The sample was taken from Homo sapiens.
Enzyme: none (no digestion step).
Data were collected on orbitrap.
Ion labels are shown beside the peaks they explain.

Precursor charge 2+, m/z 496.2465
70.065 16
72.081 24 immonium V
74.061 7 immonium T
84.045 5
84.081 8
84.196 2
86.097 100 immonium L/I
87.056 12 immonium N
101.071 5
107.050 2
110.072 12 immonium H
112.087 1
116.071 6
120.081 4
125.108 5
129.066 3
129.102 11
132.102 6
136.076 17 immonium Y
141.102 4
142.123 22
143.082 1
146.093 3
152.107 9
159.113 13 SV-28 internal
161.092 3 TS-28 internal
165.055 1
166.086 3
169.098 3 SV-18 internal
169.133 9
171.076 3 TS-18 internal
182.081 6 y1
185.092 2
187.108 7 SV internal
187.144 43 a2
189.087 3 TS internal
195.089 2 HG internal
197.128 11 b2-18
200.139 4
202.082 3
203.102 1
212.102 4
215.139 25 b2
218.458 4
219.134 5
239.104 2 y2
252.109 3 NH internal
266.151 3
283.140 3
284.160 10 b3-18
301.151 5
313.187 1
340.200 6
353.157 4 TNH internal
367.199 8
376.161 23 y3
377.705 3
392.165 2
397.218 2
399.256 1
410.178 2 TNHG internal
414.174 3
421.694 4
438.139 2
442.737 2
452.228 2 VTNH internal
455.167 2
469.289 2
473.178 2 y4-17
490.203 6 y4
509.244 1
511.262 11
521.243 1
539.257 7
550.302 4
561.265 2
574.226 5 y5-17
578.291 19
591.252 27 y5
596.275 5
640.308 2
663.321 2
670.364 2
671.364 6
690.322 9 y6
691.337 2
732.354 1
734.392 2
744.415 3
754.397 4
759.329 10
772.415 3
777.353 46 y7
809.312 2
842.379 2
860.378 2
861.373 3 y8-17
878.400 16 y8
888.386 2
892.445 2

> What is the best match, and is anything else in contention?
LTSVTNHGY, 0.99

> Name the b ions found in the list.
b2.

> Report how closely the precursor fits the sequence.
Computed m/z 496.2458, giving +1.4 ppm error.

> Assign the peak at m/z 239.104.
The ion observed at m/z 239.104 is y2. It represents the last 2 residues (GY), charge 1+.

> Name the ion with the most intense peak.
m/z: 86.097 | Ion: immonium L/I | Description: the immonium ion of leucine or isoleucine